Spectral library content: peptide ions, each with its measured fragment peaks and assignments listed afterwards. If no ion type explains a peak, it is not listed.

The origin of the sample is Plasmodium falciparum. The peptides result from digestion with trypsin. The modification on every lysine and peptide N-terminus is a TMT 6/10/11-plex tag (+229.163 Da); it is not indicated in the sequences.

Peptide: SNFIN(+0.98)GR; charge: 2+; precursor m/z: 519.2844
mass=112.087;height=4 imm. R-NH3,
mass=120.081;height=6 imm. F,
mass=157.108;height=1 y1-H2O,
mass=158.092;height=10 y1-NH3,
mass=175.119;height=15 y1,
mass=214.130;height=1 y2-H2O,
mass=215.113;height=8 y2-NH3,
mass=230.170;height=22 cleaved tag,
mass=232.140;height=100 y2,
mass=262.118;height=1 internal-NF,
mass=289.207;height=2 a1,
mass=317.202;height=6 b1,
mass=329.156;height=2 y3-H2O,
mass=330.140;height=8 y3-NH3,
mass=347.167;height=17 y3,
mass=403.249;height=2 a2,
mass=431.245;height=14 b2,
mass=443.224;height=1 y4-NH3,
mass=510.277;height=2 p-H2O++,
mass=510.769;height=1 p-NH3++,
mass=550.318;height=15 a3,
mass=578.313;height=26 b3,
mass=663.401;height=5 a4,
mass=691.397;height=10 b4,
mass=721.360;height=1 y6,
mass=789.399;height=1 b5-NH3,
mass=806.423;height=23 b5
Match confidence: confident